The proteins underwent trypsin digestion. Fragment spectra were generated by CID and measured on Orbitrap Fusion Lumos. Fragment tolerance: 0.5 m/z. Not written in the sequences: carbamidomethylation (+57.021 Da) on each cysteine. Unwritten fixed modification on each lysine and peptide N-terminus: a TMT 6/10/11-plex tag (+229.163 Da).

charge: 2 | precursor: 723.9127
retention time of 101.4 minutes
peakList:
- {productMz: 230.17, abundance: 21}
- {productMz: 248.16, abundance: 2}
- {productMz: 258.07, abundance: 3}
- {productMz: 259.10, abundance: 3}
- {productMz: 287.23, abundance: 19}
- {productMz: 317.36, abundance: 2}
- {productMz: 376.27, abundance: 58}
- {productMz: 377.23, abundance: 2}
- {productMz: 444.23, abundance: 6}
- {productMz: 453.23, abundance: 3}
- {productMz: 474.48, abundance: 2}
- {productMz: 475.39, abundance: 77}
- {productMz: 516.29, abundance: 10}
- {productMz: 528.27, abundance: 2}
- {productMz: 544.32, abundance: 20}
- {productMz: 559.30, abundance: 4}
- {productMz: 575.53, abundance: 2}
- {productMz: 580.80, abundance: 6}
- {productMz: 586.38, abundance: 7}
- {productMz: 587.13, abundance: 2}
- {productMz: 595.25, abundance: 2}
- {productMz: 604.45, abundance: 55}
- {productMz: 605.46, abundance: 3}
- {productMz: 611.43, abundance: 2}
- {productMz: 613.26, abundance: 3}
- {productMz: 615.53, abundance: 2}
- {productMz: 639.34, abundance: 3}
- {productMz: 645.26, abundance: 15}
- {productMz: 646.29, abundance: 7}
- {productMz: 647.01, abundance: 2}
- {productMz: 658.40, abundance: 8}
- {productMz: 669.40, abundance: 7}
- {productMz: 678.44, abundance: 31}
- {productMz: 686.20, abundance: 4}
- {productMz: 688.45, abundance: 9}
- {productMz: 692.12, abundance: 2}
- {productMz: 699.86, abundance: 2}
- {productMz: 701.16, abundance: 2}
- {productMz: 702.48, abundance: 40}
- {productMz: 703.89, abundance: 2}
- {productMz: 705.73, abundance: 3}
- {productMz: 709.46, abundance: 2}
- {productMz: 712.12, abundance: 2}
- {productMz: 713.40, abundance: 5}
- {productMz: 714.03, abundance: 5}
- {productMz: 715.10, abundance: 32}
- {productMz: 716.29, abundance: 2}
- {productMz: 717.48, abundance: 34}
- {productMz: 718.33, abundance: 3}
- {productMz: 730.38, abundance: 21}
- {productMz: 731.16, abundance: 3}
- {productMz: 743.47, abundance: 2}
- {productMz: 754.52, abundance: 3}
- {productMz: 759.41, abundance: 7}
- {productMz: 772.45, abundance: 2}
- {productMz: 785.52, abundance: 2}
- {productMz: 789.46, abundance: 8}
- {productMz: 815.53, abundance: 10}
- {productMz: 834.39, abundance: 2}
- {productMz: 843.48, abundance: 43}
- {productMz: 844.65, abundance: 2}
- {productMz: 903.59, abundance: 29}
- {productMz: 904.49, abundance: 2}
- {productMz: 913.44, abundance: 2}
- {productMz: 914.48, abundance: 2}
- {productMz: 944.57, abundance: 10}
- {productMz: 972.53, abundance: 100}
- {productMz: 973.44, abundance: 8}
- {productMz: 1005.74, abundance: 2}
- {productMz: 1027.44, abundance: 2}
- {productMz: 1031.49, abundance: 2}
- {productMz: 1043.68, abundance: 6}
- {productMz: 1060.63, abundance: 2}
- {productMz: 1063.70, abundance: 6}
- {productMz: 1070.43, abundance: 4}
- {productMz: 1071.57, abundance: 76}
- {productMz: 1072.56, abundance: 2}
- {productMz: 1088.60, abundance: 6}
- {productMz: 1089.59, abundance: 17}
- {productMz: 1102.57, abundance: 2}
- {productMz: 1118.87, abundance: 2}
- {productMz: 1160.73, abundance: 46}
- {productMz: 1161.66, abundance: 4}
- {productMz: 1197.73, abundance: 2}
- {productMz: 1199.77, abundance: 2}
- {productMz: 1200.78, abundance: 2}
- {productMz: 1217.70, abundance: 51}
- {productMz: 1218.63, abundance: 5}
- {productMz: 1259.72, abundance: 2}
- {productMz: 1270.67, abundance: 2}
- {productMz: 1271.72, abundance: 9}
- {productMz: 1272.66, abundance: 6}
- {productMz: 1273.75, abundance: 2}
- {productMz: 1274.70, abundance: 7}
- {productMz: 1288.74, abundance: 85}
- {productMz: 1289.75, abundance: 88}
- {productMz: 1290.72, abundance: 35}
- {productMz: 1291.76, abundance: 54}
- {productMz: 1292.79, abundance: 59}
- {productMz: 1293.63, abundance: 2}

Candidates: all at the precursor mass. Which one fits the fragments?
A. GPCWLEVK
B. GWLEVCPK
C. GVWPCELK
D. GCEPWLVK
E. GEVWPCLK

A; GPCWLEVK.

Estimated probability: 99%
Ion assignments:
- 376.27: y1
- 475.39: y2
- 604.45: y3
- 717.48: y4
- 903.59: y5
- 1063.70: y6
- 1160.73: y7
- 287.23: b1
- 544.32: b3
- 730.38: b4
- 843.48: b5
- 972.53: b6
- 1071.57: b7
- 586.38: y3-18
- 713.40: b4-17
- 516.29: a3
- 815.53: a5
- 944.57: a6
- 1043.68: a7
- 715.10: prec-18^2+
- 377.23: y1 isotope
- 605.46: y3 isotope
- 718.33: y4 isotope
- 844.65: b5 isotope
- 904.49: y5 isotope
- 973.44: b6 isotope
- 1072.56: b7 isotope
- 1161.66: y7 isotope